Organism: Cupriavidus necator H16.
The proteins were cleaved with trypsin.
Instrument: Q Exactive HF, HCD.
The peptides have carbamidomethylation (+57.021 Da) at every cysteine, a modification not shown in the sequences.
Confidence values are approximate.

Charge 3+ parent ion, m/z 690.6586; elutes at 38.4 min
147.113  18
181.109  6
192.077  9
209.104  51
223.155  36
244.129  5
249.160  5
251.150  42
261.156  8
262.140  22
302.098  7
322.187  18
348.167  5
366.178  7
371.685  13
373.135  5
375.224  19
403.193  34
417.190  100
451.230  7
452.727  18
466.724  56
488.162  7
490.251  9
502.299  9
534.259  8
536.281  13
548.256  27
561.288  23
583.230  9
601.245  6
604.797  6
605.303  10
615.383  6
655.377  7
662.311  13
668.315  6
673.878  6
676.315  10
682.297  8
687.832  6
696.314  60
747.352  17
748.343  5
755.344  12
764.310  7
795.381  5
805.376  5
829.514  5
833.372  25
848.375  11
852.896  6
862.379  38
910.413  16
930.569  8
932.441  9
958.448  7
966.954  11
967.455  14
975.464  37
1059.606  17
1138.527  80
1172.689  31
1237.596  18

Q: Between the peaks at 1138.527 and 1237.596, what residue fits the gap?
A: A difference of 99.069 is observed; it matches valine (V), residue mass 99.068.

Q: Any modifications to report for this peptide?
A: None.

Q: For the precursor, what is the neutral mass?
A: M = (m/z − 1.00728) × 3 = 2068.954 Da.

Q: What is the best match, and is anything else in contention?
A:
1. HLDGICHVYIDADADLDK | firm, 99%

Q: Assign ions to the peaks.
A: 147.113 (y1), 262.140 (y2), 375.224 (y3), 490.251 (y4), 561.288 (y5), 676.315 (y6), 747.352 (y7), 862.379 (y8), 975.464 (y9), 1138.527 (y10), 1237.596 (y11), 687.832 (y12^2), 852.896 (y15^2), 910.413 (y16^2), 966.954 (y17^2), 251.150 (b2), 366.178 (b3), 536.281 (b5), 696.314 (b6), 833.372 (b7), 417.190 (b7^2), 932.441 (b8), 466.724 (b8^2), 548.256 (b9^2), 604.797 (b10^2), 662.311 (b11^2), 755.344 (b13^2), 848.375 (b15^2), 244.129 (y2-18), 348.167 (b3-18), 223.155 (a2), 668.315 (a6), 805.376 (a7), 302.098 (int DAD), 373.135 (int DADA), 967.455 (y17^2 M+1)

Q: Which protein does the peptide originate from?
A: Gamma-glutamyl phosphate reductase (proA, Q0K710), residues 228 to 245.

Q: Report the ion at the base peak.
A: Identity of m/z 417.190: b7^2 - the first 7 residues (HLDGICH), charge 2+.

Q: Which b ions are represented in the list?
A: b2, b3, b5, b6, b7, b8, b9, b10, b11, b13 and b15.

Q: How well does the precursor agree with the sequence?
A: Theory gives m/z 690.6581; the error is then +0.8 ppm.